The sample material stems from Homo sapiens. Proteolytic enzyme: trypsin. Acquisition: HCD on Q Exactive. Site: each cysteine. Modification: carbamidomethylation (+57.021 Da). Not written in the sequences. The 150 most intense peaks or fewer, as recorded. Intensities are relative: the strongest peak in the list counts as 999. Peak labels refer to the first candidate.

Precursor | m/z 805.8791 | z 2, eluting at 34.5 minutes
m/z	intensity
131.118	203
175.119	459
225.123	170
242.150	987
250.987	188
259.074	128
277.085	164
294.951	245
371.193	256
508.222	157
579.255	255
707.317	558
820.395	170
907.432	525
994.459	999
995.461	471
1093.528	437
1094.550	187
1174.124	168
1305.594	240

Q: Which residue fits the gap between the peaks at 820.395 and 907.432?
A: The separation is 87.037, consistent with serine (S) at residue mass 87.032.

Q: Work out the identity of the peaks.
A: {"175.119": "y1", "225.123": "b2-NH3", "242.150": "b2", "259.074": "int(EM[Oxidation]-H2O)", "277.085": "int(EM[Oxidation])", "371.193": "b3", "508.222": "y4", "579.255": "y5", "707.317": "y6", "820.395": "y7", "907.432": "y8", "994.459": "y9", "995.461": "y9 13C", "1093.528": "y10"}

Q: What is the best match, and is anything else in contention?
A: LQEM[Oxidation]VSSIQASMDR
Posterior probability: 99%

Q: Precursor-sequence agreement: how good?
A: Since the calculated m/z is 805.8793, the error works out to -0.2 ppm.

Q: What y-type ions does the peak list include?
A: y1, y4, y5, y6, y7, y8, y9 and y10.